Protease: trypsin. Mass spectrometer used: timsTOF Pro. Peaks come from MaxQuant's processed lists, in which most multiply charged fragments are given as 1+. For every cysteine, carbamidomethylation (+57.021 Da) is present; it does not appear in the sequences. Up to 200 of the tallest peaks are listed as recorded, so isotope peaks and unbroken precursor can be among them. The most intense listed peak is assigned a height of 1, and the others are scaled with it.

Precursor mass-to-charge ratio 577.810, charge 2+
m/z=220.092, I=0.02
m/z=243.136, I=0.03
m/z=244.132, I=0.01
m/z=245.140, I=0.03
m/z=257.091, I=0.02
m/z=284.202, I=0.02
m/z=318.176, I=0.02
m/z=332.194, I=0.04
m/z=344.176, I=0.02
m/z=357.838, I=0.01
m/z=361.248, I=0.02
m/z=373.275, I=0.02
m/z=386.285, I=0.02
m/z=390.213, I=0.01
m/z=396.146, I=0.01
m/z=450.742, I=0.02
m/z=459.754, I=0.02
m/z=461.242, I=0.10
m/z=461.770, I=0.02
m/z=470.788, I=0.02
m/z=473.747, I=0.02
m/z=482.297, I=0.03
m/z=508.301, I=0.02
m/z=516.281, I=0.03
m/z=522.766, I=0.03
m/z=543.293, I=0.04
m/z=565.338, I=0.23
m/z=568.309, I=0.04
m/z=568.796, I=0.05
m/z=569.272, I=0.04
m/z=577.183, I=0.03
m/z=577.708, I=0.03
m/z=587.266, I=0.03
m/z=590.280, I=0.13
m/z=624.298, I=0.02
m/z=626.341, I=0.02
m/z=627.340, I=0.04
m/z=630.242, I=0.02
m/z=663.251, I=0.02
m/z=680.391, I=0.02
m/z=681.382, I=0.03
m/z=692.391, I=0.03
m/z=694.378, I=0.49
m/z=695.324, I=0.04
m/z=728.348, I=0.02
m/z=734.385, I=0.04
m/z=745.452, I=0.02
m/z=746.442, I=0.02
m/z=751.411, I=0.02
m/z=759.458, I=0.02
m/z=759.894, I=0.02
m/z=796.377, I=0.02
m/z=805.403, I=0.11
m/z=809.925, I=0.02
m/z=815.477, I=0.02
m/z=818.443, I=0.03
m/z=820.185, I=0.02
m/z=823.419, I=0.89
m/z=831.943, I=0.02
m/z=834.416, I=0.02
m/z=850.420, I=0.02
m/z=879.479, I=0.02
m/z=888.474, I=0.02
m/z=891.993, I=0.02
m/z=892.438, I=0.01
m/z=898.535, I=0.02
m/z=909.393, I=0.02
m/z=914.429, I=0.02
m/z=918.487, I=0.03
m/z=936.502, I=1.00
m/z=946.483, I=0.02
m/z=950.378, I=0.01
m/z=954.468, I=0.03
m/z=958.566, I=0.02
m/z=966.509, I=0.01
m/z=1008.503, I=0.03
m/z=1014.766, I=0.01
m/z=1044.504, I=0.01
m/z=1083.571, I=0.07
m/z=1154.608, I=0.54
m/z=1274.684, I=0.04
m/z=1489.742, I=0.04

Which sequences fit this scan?
AFLEEGFK[hydroxyisobutyryl]K 0.85; alternatively something else 0.15

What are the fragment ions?
332.194 → b3
361.248 → y2
459.754 → y7-H2O²⁺
461.242 → b4
565.338 → y4
568.796 → parent-H2O²⁺
590.280 → b5
694.378 → y5
805.403 → y6-H2O
823.419 → y6
918.487 → y7-H2O
936.502 → y7
1008.503 → b8
1083.571 → y8
1154.608 → parent